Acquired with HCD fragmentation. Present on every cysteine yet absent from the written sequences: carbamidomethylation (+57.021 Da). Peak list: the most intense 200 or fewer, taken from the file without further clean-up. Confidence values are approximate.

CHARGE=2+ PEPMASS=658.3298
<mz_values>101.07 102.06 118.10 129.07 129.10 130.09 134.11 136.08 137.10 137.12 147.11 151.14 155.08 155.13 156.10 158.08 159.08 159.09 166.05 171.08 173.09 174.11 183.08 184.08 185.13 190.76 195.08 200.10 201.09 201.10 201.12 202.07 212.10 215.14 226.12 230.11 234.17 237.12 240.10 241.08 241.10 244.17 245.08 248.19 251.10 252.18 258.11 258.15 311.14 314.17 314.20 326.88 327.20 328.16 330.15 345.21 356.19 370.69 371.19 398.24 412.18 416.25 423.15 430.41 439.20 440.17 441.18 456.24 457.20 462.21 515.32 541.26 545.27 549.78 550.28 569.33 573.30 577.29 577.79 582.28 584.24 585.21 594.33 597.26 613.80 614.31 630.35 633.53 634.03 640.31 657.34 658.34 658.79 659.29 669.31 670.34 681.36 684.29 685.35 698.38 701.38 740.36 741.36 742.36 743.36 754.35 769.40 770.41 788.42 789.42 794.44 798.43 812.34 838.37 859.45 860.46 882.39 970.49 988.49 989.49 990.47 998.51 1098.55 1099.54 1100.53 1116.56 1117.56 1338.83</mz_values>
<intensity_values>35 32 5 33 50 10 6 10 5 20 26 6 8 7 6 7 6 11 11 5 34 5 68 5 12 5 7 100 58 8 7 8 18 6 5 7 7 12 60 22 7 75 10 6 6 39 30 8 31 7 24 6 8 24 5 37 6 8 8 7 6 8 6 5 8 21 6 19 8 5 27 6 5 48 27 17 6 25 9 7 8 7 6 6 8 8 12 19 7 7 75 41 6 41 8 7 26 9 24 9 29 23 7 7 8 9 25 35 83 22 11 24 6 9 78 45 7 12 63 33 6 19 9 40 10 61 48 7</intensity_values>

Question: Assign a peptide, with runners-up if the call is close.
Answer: AQQEASADVATPK
Estimated confidence: confident, 99%

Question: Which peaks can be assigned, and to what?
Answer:
- imm Q, 101.07
- imm E, 102.06
- y1-H2O, 129.10
- y1-NH3, 130.09
- y1, 147.11
- internal AT-H2O, 155.08
- internal AS, 159.08
- internal AT, 173.09
- b2-NH3, 183.08
- b2-NH3 iso1, 184.08
- b2, 200.10
- internal EA, 201.09
- b2 iso1, 201.10
- internal ASA-H2O, 212.10
- internal ASA, 230.11
- internal QE-H2O, 240.10
- internal QE-H2O iso1, 241.10
- y2, 244.17
- internal QE, 258.11
- b3-NH3, 311.14
- y3-H2O, 327.20
- b3, 328.16
- y3, 345.21
- y4-H2O, 398.24
- y4, 416.25
- b4-H2O, 439.20
- b4-NH3, 440.17
- b4-NH3 iso1, 441.18
- b4, 457.20
- y5, 515.32
- y11-H2O 2+, 549.78
- y11-H2O 2+ iso1, 550.28
- b6-H2O, 597.26
- y12-H2O 2+, 613.80
- y6, 630.35
- y7, 701.38
- y8-H2O, 770.41
- y8, 788.42
- y8 iso1, 789.42
- y9, 859.45
- y9 iso1, 860.46
- b9-H2O, 882.39
- y10-H2O, 970.49
- y10, 988.49
- y10 iso1, 989.49
- y11-H2O, 1098.55
- y11-NH3, 1099.54
- y11, 1116.56
- y11 iso1, 1117.56

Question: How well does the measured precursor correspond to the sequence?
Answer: From the calculated m/z, 658.3281, an error of +2.6 ppm follows.

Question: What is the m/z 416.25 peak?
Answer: Ion y4 is the peak at m/z 416.25: the last 4 residues (ATPK), charge 1+.

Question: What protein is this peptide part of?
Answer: Protein ELYS (AHCTF1, Q8WYP5), residues 1754 to 1766.